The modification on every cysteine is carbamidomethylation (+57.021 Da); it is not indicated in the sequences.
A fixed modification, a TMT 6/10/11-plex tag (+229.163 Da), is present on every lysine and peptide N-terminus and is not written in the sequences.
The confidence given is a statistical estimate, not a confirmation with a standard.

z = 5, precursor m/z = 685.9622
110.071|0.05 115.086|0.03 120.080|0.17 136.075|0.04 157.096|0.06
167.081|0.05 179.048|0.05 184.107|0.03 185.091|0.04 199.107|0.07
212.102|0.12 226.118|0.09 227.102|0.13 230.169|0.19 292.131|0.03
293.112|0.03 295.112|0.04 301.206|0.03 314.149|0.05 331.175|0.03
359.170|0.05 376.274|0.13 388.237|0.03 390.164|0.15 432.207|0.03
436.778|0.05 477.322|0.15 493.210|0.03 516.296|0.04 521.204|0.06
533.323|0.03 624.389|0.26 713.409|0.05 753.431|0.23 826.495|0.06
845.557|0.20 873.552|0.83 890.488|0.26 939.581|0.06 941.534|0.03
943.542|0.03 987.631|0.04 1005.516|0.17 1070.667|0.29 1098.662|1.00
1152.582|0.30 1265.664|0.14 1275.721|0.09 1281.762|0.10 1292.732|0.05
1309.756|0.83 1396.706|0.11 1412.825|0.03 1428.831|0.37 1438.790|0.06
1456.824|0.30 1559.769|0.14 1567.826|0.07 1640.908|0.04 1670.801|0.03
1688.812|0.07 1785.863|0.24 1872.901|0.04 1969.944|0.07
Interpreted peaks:
y1 +K: 376.274
y2 +T: 477.322
y3 +F: 624.389
y4 +E: 753.431
y5 +H: 890.488
y6 +D: 1005.516
y7 +F: 1152.582
y8 +I: 1265.664
y9 +M: 1396.706
y10 +Y: 1559.769
y11 +E: 1688.812
y12 +P: 1785.863
y13 +S: 1872.901
y14 +P: 1969.944
b1 +A: 301.206
b2 +S: 388.237
b3 +Q: 516.296
b4 +K: 873.552
b6 +PQ: 1098.662
b8 +PN: 1309.756
b9 +F: 1456.824
b11 +PS: 1640.908
y11-H2O: 1670.801
b8-NH3: 1292.732
a4: 845.557
a6: 1070.667
a8: 1281.762
a9: 1428.831
int PS-CO: 157.096
int PS-H2O: 167.081
int PN-CO: 184.107
int PS: 185.091
int PE-CO: 199.107
int PN: 212.102
int PQ: 226.118
int PE: 227.102
int EY: 293.112
int YM: 295.112
int PNF: 359.170
int PEY: 390.164
int PEYM: 521.204
imm. H: 110.071
imm. F: 120.080
imm. Y: 136.075
cleaved tag: 230.169
Sequences that fit:
1) ASQKPQPNFPSPEYMIFDHEFTK 99%
Theoretical neutral mass: 3424.7734 Da
Mass error: +0.3 ppm
Bond coverage: 20 of 22
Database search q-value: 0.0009
Protein match: General vesicular transport factor p115 (USO1, O60763)
Position in protein: 593-615
Protein's organism: Homo sapiens
Residues the ladder does not order: P5-Q6, P7-N8

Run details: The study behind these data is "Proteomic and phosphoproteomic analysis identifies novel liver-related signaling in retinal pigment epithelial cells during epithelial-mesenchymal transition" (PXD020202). The material is from Homo sapiens. Conditions of this sample: strain: hiPSC-derived retinal pigment epithelium (from IMR-90 fibroblast iPSCs); material: cells. The digestion used trypsin. Mass spectrometer: Q Exactive. Multiply charged fragments may be listed at their singly charged m/z, since the data were charge-deconvoluted.